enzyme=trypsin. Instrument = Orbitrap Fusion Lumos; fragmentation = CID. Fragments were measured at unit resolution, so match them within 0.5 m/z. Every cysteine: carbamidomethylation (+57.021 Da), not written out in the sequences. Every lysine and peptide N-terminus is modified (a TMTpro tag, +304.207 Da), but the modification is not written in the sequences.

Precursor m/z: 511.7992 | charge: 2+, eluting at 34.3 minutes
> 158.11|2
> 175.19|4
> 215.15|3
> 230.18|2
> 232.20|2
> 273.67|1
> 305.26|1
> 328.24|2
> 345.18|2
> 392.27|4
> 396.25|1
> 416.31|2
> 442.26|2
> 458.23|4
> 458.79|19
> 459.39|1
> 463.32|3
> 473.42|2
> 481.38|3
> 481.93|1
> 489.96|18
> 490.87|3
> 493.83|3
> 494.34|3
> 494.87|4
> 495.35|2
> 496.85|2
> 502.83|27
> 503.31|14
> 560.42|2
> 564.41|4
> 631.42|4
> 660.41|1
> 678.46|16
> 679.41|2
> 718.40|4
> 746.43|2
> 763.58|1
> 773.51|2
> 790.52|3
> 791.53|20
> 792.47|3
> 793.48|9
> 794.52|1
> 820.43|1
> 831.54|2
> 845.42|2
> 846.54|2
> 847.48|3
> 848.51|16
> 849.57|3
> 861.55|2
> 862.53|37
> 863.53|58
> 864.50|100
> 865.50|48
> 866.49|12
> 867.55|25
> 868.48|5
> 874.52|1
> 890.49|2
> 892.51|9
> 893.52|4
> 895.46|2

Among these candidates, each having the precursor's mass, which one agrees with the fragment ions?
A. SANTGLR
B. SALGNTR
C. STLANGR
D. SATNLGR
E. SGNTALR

D fits best. Count the b and y ions that match: 8 for A, 6 for B, 6 for C, 13 for D and 5 for E.

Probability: 99%
Peak identities: precursor-H2O++ = 502.83; b5+ = 791.53; b6+ = 848.51; b4+ = 678.46; y1+ = 175.19; y6+ = 631.42; b1+ = 392.27; b3+ = 564.41; b2+ = 463.32; b6+ 13C = 849.57; b5+ 13C = 792.47; y2-NH3+ = 215.15; y3-NH3+ = 328.24; y4-NH3+ = 442.26; y4++ = 230.18; b4+ 13C = 679.41; y1-NH3+ = 158.11; y2+ = 232.20